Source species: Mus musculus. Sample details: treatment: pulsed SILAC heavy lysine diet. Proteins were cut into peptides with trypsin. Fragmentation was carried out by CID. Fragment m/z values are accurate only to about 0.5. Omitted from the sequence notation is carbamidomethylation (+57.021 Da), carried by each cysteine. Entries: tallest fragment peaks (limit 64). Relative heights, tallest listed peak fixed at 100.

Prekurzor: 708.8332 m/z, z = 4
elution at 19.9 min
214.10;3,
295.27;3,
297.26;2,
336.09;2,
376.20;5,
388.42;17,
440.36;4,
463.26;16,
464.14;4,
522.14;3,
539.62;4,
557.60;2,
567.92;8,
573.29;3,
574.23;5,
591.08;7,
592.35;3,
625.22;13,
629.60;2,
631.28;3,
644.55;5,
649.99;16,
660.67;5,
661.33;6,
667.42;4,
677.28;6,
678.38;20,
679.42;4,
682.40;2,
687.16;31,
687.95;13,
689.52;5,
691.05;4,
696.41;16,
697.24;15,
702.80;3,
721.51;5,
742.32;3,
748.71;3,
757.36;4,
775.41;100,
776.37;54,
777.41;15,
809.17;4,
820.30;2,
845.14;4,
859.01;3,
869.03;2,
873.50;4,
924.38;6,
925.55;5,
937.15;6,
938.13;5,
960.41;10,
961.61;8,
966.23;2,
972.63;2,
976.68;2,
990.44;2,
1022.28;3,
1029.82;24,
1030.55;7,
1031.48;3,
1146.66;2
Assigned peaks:
376.20: y4
463.26: y5 +S
678.38: y7 +SQ
775.41: y8 +P
388.42: y8²⁺
960.41: y10 +GQ
721.51: y15²⁺
440.36: b4
924.38: b9
696.41: b13²⁺
625.22: b18³⁺
1029.82: b20²⁺ +GQ
574.23: y6-NH3
661.33: y7-NH3
757.36: y8-H2O
464.14: y5 13C
679.42: y7 13C
776.37: y8 13C
961.61: y10 13C
Rank 1: GRPEGPSQDSSRHPQAGQGQPSQSGSGR, probability 0.99
Chemical formula: C111H178N44O44; Calculated monoisotopic mass: 2831.3044 Da; Error: -0.2 ppm; Matched intensity: 57%; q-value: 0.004; Neutral mass: 2831.304 Da; Order not fixed by the main ion series: G1-E4, G5-D9, S10-H13, P14-Q18, G19-Q20, S22-Q23, G25-R28